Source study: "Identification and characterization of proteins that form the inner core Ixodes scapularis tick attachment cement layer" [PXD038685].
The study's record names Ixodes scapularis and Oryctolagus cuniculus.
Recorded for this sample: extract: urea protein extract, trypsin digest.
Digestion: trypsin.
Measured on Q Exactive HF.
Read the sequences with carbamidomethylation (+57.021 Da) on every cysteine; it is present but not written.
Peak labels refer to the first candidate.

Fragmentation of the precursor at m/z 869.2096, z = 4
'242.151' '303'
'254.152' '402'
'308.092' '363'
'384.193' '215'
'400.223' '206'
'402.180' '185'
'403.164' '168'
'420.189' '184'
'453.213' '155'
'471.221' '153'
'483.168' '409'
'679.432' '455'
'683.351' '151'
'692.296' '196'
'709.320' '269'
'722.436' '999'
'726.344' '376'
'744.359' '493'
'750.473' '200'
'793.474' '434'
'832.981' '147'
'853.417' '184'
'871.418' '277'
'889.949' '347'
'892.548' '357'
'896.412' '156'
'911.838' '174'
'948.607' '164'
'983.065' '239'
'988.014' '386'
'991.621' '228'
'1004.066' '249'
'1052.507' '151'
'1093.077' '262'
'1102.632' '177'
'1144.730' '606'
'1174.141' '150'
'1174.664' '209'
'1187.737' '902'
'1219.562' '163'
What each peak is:
- 722.436: y6
- 793.474: y7 +A
- 892.548: y8 +V
- 991.621: y9 +V
- 1187.737: y11 +PV
- 832.981: y15 2+
- 1004.066: y19 2+
- 1174.141: y23 2+
- 400.223: b4
- 744.359: b7 +TNE
- 254.152: b3-H2O
- 726.344: b7-H2O
- 242.151: int(IQ)
- 384.193: int(PGTQ)
- 471.221: int(PGTQS)
Best candidate: ASIQTNEPGTQSGPVGDAVYDAKPVVVAPK(+43.01)AHVK
Probability correct: 35%
Runners-up: other, probability 65%
Precursor neutral mass: 3472.809 Da